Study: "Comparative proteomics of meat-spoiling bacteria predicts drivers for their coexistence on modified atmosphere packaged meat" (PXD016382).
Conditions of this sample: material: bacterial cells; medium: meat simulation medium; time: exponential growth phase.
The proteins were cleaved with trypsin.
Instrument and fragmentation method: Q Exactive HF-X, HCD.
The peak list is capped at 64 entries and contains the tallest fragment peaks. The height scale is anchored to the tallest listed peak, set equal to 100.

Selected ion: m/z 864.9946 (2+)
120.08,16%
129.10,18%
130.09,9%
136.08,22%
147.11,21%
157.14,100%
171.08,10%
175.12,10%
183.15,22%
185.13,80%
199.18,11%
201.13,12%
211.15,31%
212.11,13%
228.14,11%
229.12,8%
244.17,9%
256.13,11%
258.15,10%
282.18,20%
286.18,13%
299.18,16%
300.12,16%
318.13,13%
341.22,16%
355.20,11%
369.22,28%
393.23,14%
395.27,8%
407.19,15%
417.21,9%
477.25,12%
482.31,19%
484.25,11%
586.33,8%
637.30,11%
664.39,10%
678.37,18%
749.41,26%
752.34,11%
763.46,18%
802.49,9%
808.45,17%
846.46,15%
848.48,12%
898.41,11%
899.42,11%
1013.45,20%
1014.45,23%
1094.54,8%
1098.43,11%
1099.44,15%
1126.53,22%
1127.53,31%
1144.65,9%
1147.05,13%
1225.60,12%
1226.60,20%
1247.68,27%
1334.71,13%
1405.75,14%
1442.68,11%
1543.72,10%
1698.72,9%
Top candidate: IPIASPENLLTASQFK (0.90)
Modified residues: none
Elemental formula: C79H129N19O24
Error: +16.7 ppm
Source protein: ABC transporter ATP-binding protein (CNY62_06685, A0A291BY22)
Protein positions: 252-267
Protein's organism: Brochothrix thermosphacta
Observed mass: 1727.975 Da
Peak assignments:
m/z 211.15: b2
m/z 1247.68: y11
m/z 183.15: a2
m/z 147.11: y1
m/z 482.31: b5
m/z 129.10: y1-H2O
m/z 808.45: y15^2+
m/z 120.08: imm. F
m/z 1405.75: y13
m/z 1334.71: y12
m/z 130.09: y1-NH3
m/z 395.27: b4
Another precursor seems to contribute: SNLVHLVWNDGTYDMVAFQQQK, 3+, precursor 865.10. Ions: b6 664.39, y5 678.37, b7 763.46, y7 848.48, y9 1094.54